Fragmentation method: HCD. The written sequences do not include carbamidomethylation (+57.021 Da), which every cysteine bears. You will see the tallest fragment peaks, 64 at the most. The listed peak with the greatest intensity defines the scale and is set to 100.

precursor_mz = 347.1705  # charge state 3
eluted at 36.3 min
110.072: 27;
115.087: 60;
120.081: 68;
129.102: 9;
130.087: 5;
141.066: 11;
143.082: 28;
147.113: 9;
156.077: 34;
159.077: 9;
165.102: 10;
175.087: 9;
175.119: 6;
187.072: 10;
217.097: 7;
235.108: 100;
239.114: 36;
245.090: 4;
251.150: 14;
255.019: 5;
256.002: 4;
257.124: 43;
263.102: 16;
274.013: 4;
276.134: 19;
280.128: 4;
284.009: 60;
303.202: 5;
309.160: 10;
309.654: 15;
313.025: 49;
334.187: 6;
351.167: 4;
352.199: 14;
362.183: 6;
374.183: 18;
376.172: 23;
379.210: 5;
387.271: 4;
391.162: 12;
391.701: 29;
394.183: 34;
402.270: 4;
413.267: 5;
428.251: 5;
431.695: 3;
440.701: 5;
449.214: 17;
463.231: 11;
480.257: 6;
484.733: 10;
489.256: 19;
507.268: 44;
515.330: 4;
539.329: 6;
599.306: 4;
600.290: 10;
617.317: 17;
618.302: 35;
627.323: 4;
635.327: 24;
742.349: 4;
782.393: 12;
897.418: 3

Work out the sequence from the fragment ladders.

The precursor is at m/z 347.1705, its charge is 3+, and its neutral mass is 1038.490 Da.

y series, reading in from the C-terminus, initial value water plus a proton (19.018):
y1 156.077: +137.059 = H
y2 257.124: +101.047 = T
y3 394.183: +137.059 = H
y4 507.268: +113.085 = L/I
y5 635.327: +128.059 = Q
y6 782.393: +147.066 = F
y7 897.418: +115.025 = D
Remaining mass between the last y ion and MH+: 142.08 = perhaps A + A

Reading, N- to C-terminus: [142.08]DFQLHTH (unresolved stretches are given as masses). L is written for L/I.

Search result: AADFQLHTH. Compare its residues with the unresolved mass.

142.08: AA, 142.074 by calculation
The peptide's calculated mass is 1038.488 Da.

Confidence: 99%
Fragment assignments: 110.072 = imm. H, 115.087 = a2, 120.081 = imm. F, 143.082 = b2, 156.077 = y1, 159.077 = internal AD-CO, 187.072 = internal AD, 235.108 = internal DF-CO, 239.114 = y2-H2O, 251.150 = internal LH, 257.124 = y2, 263.102 = internal DF, 276.134 = internal FQ, 309.160 = y5-H2O++, 309.654 = y5-NH3++, 334.187 = internal LHT-H2O, 352.199 = internal LHT, 376.172 = y3-H2O, 379.210 = internal QLH, 391.162 = internal DFQ, 391.701 = y6++, 394.183 = y3, 440.701 = y7-NH3++, 449.214 = y7++, 480.257 = internal QLHT, 484.733 = y8++, 489.256 = y4-H2O, 507.268 = y4, 617.317 = y5-H2O, 618.302 = y5-NH3, 635.327 = y5, 782.393 = y6, 897.418 = y7